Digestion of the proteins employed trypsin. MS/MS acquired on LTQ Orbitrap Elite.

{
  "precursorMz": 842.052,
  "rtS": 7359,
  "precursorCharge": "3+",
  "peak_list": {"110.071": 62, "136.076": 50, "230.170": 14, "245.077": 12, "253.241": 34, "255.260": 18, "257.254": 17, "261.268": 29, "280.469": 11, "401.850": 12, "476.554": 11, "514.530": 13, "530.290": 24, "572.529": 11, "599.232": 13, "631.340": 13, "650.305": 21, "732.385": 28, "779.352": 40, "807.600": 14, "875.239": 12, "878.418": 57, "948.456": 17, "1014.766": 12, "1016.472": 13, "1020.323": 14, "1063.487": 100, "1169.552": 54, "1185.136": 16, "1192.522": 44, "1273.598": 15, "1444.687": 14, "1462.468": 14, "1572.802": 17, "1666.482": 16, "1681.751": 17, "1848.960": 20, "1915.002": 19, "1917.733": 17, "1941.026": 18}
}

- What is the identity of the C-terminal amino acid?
  Arginine, R.

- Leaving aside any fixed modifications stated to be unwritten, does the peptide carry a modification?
  Yes. What should be reported: a TMT 6/10/11-plex tag on the N-terminus and carbamidomethylation on C17.

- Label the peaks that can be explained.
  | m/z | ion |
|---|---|
| 650.305 | y5 |
| 779.352 | y6 +E |
| 878.418 | y7 +V |
| 1169.552 | y10 +PGH |
| 530.290 | b2 +[+229.1629]-NW |
| 631.340 | b3 +T |
| 732.385 | b4 +T |
| 948.456 | b6 +SE |
| 1063.487 | b7 +D |
| 1192.522 | b8 +E |
| 245.077 | int ED |
| 110.071 | Imm-H |
| 136.076 | Imm-Y |
| 230.170 | intact tag |

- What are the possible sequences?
  [+229.1629]-NWTTSEDEYPGHVEAFC[+57.0215]PR (99%)

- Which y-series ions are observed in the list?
  y5, y6, y7 and y10.

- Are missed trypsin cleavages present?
  Zero missed sites.

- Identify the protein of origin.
  Epidermal growth factor receptor kinase substrate 8 (MGAL_10B049922, A0A8B6GM96), residues 387 to 405.